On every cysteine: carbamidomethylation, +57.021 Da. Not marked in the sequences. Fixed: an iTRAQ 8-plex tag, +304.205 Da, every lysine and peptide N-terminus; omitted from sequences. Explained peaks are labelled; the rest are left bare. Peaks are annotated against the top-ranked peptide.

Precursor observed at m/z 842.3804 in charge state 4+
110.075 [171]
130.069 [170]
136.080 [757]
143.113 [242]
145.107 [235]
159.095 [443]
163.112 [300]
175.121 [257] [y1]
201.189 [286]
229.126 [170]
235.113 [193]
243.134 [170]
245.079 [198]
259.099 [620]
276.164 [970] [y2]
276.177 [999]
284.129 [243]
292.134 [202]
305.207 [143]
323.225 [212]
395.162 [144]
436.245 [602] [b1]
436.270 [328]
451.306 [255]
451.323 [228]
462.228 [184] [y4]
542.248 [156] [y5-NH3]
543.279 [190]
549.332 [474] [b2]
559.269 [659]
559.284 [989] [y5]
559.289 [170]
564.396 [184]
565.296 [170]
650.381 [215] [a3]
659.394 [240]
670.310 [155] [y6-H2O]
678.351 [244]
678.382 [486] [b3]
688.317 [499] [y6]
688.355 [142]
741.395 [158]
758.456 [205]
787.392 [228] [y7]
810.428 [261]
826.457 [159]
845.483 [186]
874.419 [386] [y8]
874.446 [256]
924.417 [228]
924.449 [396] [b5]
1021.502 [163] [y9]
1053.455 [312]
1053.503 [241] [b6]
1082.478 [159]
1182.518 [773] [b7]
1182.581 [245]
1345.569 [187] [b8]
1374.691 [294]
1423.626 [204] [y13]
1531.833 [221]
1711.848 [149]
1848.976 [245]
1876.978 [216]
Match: MLEMDEEYQGNVEATGEDFSVEPADTR
Assignment confidence: confident, 99%
Could also be: none found
Formula: C134[13C]7H216N35[15N]O55S2
Monoisotopic mass: 3365.4858 Da
Precursor error: +2.0 ppm
Bonds covered: 16 of 26
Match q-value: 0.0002
Protein match: Large ribosomal subunit protein uL18 C-terminal eukaryotes domain-containing protein (Ahy_B02g057460, A0A445ACF8)
Protein positions: 112-138
Organism: Arachis hypogaea
Order not shown by the fragments: M4-D5, Q9-A14, T15-D18, A24-D25

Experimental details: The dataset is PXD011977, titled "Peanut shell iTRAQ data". The biological source of the sample is Arachis hypogaea. The sample: run type: fraction series; material: shell; extract: high-pH reversed-phase peptide fraction; itraq channels: mixed treatment conditions. Enzymatic digestion was performed using trypsin. The peptides were measured on TripleTOF 5600.